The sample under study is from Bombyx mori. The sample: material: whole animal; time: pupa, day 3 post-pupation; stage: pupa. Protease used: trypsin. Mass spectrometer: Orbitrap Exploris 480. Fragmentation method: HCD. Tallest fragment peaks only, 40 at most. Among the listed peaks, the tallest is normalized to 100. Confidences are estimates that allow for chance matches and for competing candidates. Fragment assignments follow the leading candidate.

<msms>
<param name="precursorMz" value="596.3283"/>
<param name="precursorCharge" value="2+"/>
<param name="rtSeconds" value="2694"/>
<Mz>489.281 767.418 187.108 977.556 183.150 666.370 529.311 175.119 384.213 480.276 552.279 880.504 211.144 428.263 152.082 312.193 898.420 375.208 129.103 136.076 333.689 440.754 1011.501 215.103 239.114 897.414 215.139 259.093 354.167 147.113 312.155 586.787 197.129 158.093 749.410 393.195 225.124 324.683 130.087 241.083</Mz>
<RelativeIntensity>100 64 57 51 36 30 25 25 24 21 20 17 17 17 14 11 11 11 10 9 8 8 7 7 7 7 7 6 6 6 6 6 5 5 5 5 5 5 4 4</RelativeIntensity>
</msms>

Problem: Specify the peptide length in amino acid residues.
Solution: Residue count: 11.

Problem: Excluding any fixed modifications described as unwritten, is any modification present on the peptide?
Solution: None.

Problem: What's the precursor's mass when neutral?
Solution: The neutral mass is 1190.642 Da, from (m/z − 1.00728) × 2.

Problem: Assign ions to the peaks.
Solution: y1 = 175.119, y4 = 428.263, y5 = 529.311, y6 = 666.370, y6(2+) = 333.689, y7 = 767.418, y7(2+) = 384.213, y8 = 880.504, y8(2+) = 440.754, y9 = 977.556, y9(2+) = 489.281, b2 = 215.103, b3 = 312.155, y1-NH3 = 158.093, y6-H2O(2+) = 324.683, y7-H2O = 749.410, y7-H2O(2+) = 375.208, y9-H2O(2+) = 480.276, a2 = 187.108, internal PI-CO = 183.150, internal VP = 197.129, internal PI = 211.144, internal IT = 215.139, internal TH = 239.114, internal PIT = 312.193

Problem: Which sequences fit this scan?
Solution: DVPITHTGPVR
Chance of being right: 99%

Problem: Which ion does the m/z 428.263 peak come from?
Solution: The signal at m/z 428.263 is annotated y4: the last 4 residues (GPVR), charge 1+.

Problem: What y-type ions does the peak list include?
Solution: y1, y4, y5, y6, y7, y8 and y9.

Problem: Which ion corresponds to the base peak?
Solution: At m/z 489.281: y9(2+), corresponding to the last 9 residues (PITHTGPVR), charge 2+.